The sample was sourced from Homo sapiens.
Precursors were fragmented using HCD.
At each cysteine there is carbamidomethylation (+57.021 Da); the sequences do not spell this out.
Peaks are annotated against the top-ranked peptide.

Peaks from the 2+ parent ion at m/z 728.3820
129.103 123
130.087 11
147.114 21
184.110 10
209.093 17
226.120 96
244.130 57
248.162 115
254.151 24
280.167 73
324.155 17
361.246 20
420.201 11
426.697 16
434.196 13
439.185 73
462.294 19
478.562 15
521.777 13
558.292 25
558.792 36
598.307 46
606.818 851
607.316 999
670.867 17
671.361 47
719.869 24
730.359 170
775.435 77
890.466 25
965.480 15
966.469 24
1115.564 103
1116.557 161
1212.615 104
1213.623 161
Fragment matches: 147.114: y1 +K, 248.162: y2 +T, 361.246: y3 +I, 462.294: y4 +T, 775.435: y7 +GQQ, 1115.564: y10 +PEN, 558.292: y10++, 1212.615: y11 +P, 606.818: y11++, 670.867: y12++ +K, 244.130: b2 +DK, 129.103: y1-H2O, 130.087: y1-NH3, 598.307: y11-NH3++, 226.120: b2-H2O, 324.155: b3-NH3, 719.869: p-NH3++, 607.316: y11++ isotope
Shortlist:
* DKPPENGQQTITK: 99%
Modifications: none; Chemical formula: C61H102N18O23; Monoisotopic mass: 1454.7365 Da; Precursor error: +8.9 ppm; Cleavages seen: 8 of 12; From protein: Ermin (ERMN, Q8TAM6); Residues: 16-28; Order not fixed by the main ion series: P4-N6, G7-Q9